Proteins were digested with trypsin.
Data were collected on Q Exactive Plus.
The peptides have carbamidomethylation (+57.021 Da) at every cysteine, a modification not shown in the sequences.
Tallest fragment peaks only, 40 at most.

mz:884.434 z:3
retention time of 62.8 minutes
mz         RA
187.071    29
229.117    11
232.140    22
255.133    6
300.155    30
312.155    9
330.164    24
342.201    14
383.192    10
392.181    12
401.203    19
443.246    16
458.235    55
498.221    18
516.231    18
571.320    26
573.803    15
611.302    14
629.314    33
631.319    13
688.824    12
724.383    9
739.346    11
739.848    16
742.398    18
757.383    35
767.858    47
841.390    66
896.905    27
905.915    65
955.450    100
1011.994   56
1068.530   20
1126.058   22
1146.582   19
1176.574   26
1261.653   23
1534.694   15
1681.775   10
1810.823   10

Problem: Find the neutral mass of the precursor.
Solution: 2650.280 Da; that is (m/z − 1.00728) times 3.

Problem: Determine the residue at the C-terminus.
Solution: Arginine (R)

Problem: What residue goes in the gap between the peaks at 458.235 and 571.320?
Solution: Subtraction gives 113.085, which matches the residue mass of leucine or isoleucine (L/I) (113.084).

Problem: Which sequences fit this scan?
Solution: DALTDLLVEFGTDDGGFKGELPEGR
Match probability: 99%
Other possibilities: none

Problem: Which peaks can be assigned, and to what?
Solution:
187.071	b(2)
229.117	int. DL
232.140	y(2)
300.155	b(3)
312.155	int. LTD-18
330.164	int. LTD
342.201	int. DLL
383.192	b(4)-18
401.203	b(4)
443.246	y(8)^2+
458.235	y(4)
498.221	b(5)-18
516.231	b(5)
571.320	y(5)
573.803	y(11)^2+
611.302	b(6)-18
629.314	b(6)
631.319	y(12)^2+
688.824	y(13)^2+
724.383	b(7)-18
739.346	y(14)^2+
739.848	y(14)^2+ iso1
742.398	b(7)
757.383	y(7)
767.858	y(15)^2+
841.390	y(16)^2+
896.905	y(17)-18^2+
905.915	y(17)^2+
955.450	y(18)^2+
1011.994	y(19)^2+
1068.530	y(20)^2+
1126.058	y(21)^2+
1146.582	y(11)
1176.574	y(22)^2+
1534.694	y(15)
1681.775	y(16)
1810.823	y(17)